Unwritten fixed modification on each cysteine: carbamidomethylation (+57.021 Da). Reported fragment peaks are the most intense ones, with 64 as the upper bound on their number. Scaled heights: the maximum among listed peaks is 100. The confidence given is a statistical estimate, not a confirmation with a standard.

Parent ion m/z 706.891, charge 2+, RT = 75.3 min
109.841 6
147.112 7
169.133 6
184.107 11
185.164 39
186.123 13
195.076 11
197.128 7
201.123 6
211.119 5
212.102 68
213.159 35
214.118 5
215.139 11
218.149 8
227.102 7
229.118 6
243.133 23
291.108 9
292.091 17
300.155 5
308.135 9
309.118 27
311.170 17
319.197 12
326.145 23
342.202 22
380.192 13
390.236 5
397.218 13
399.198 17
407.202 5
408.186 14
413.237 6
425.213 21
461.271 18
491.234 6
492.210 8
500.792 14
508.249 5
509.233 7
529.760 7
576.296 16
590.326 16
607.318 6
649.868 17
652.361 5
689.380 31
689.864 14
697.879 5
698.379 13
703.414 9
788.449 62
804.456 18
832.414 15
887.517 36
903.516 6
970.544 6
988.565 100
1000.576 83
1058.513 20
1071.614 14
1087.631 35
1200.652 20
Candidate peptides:
1. NPNVTVVLDAATAK: high
Modifications: none | Formula: C61H105N17O21 | Calculated mass: 1411.7671 Da | Bonds covered: 13 of 13 | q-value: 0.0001 | From protein: Phenylalanine ammonia-lyase (AXG93_2839s1120, A0A176VEK9) | Protein's organism: Marchantia polymorpha | Neutral mass: 1411.767 Da
Interpreted peaks:
| m/z | ion |
|---|---|
| 147.11 | y1 |
| 184.11 | a2 |
| 186.12 | int(NV-CO) |
| 195.08 | b2-NH3 |
| 201.12 | y2-NH3 |
| 212.10 | b2 |
| 214.12 | int(NV) |
| 218.15 | y2 |
| 229.12 | int(LD) |
| 300.16 | int(LDA) |
| 308.14 | b3-H2O |
| 309.12 | b3-NH3 |
| 311.17 | int(PNV) |
| 319.20 | y3 |
| 326.15 | b3 |
| 390.24 | y4 |
| 397.22 | a4 |
| 407.20 | b4-H2O |
| 408.19 | b4-NH3 |
| 425.21 | b4 |
| 461.27 | y5 |
| 508.25 | b5-H2O |
| 509.23 | b5-NH3 |
| 576.30 | y6 |
| 607.32 | b6-H2O |
| 649.87 | y13++ |
| 689.38 | y7 |
| 697.88 | precursor-H2O++ |
| 698.38 | precursor-NH3++ |
| 788.45 | y8 |
| 887.52 | y9 |
| 988.57 | y10 |
| 1087.63 | y11 |
Looks chimeric with: LVEAPVTIVTGASR (2+, m/z 706.91): b2 213.16, b3 342.20, b4 413.24, y6 590.33, y8 804.46, y10 1000.58, y11 1071.61, y12 1200.65

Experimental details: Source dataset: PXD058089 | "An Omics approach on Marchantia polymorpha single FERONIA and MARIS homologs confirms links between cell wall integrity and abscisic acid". organism=Marchantia polymorpha. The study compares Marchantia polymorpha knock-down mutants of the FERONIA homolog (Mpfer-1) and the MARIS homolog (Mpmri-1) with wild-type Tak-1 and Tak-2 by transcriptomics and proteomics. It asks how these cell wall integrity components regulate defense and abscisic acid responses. Recorded for this sample: run type: fraction series; material: thallus with rhizoids; pooled conditions: Tak-1, Tak-2, Mpfer-1, Mpmri-1; extract: strong cation exchange fractionation; fraction: SCX fraction 5. Digestion enzyme: trypsin. Acquisition: HCD on Q Exactive Plus.